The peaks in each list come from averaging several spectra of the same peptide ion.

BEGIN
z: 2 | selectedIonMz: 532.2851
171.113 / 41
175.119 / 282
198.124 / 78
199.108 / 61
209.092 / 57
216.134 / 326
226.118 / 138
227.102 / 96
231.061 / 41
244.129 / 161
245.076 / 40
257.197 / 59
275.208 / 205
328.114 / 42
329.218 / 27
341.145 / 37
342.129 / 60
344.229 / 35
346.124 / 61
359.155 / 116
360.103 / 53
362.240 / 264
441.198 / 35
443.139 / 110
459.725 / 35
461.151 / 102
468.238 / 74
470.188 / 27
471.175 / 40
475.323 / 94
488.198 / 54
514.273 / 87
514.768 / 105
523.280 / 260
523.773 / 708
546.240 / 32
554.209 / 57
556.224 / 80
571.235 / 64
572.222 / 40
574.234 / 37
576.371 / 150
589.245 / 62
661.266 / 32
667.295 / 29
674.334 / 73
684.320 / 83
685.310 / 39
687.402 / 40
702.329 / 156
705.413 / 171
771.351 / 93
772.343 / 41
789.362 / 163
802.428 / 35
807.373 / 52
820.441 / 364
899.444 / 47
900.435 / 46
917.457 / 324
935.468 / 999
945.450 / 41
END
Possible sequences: {"KDDETLSKK": "confident"}
Modifications: none
Explained intensity: 83%
Protein: Phosphoglycerate kinase (pgk, P0A799)
Stretches of unproven order: none
Ion assignments:
  216.134 a2
  226.118 b2-18
  227.102 b2-17
  231.061 internal-DD
  244.129 b2
  245.076 internal-DE
  257.197 y2-18
  275.208 y2
  328.114 internal-DET-18
  329.218 internal-LSK
  341.145 b3-18
  342.129 b3-17
  344.229 y3-18
  346.124 internal-DET
  359.155 b3
  360.103 internal-DDE
  362.240 y3
  459.725 y8-17^2
  461.151 internal-DDET
  468.238 y8^2
  470.188 b4-18
  471.175 b4-17
  475.323 y4
  488.198 b4
  523.280 precursor-18^2
  523.773 precursor-17^2
  571.235 b5-18
  572.222 b5-17
  576.371 y5
  589.245 b5
  674.334 a6
  684.320 b6-18
  685.310 b6-17
  687.402 y6-18
  702.329 b6
  705.413 y6
  771.351 b7-18
  772.343 b7-18 M+1
  789.362 b7
  802.428 y7-18
  820.441 y7
  899.444 b8-18
  900.435 b8-17
  917.457 b8
  935.468 y8

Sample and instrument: Species sampled: Escherichia coli. Fragmentation type: HCD.